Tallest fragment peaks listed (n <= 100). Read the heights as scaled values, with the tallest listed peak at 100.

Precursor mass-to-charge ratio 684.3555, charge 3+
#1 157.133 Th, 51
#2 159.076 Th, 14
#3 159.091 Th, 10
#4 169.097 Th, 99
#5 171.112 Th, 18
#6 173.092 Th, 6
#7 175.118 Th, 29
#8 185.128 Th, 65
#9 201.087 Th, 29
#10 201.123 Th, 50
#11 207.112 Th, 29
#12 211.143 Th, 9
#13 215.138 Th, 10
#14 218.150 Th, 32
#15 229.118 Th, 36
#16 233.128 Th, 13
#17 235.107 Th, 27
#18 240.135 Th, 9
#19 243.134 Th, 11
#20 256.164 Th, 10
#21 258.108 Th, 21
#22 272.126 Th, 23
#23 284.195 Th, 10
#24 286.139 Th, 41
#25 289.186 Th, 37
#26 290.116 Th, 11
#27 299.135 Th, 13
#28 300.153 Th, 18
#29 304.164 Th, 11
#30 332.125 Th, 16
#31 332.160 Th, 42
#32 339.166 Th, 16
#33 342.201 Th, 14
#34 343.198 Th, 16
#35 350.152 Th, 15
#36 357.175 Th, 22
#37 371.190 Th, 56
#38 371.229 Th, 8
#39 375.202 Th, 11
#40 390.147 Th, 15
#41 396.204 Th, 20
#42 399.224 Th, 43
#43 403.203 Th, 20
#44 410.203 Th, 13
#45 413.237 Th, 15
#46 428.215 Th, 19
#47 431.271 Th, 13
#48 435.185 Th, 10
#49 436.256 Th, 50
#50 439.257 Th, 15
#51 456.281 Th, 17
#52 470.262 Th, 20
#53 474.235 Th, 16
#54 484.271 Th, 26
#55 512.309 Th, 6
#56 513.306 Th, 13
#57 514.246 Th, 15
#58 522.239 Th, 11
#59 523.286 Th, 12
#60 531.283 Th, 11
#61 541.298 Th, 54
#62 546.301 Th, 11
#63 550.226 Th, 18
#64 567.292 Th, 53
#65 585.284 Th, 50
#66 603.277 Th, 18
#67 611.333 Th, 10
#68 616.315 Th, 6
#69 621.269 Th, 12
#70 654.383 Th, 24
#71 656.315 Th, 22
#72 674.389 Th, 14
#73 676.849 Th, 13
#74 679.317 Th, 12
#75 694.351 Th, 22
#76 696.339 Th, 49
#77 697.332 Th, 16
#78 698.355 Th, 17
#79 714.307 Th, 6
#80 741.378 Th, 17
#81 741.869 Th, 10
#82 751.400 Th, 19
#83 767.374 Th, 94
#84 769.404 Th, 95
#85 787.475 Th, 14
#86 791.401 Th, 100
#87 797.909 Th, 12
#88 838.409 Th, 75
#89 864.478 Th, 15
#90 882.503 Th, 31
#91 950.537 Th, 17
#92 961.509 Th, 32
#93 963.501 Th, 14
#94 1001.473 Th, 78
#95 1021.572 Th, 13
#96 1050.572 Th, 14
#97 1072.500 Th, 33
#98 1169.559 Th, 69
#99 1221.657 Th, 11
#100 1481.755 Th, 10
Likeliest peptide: LAADLGIDIPAYAAEMFAAK
Confidence in the match: confident
Modified residues: none | Theoretical neutral mass: 2050.0445 Da | Matched intensity: 69% | Cleavages seen: 17 of 19 | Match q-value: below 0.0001 | Neutral mass: 2050.045 Da
Peaks accounted for:
* 157.133 = a2
* 169.097 = int(PA)
* 171.112 = int(LG)
* 173.092 = int(AE-CO)
* 185.128 = b2
* 201.087 = int(AE)
* 201.123 = y2-NH3
* 207.112 = int(AY-CO)
* 211.143 = int(IP)
* 218.150 = y2
* 229.118 = int(DL)
* 235.107 = int(AY)
* 256.164 = b3
* 258.108 = int(AAD)
* 284.195 = int(LGI)
* 286.139 = int(DLG)
* 289.186 = y3
* 300.153 = int(ADL)
* 332.125 = int(AEM)
* 332.160 = int(PAY)
* 342.201 = int(IDI)
* 343.198 = a4
* 350.152 = int(MFA)
* 357.175 = int(ADLG)
* 371.190 = b4
* 399.224 = int(DLGI)
* 435.185 = int(YAAE)
* 436.256 = y4
* 439.257 = int(IDIP)
* 456.281 = a5
* 474.235 = int(PAYAA)
* 484.271 = b5
* 523.286 = b6-H2O
* 541.298 = b6
* 567.292 = y5
* 585.284 = y11++
* 603.277 = int(PAYAAE)
* 654.383 = b7
* 679.317 = y6-NH3
* 696.339 = y6
* 751.400 = b8-H2O
* 767.374 = y7
* 769.404 = b8
* 838.409 = y8
* 864.478 = b9-H2O
* 882.503 = b9
* 1001.473 = y9
* 1050.572 = b11
* 1072.500 = y10
* 1169.559 = y11
Apparently also in the isolation window: TGSAYYAPATSAIEMAEAYLKDQKR [z=4] - b2 159.076, y1 175.118, y3 431.271, y4 546.301, y5 674.389, b7 714.307, y6 787.475, y7 950.537, y8 1021.572, y10 1221.657

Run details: The study covers Alteromonas macleodii and Ruegeria pomeroyi DSS-3. Recorded for this sample: strain: DSS-3; material: cells; medium: glucose + acetate. The proteins were cleaved with trypsin. Acquisition was done on Orbitrap Fusion.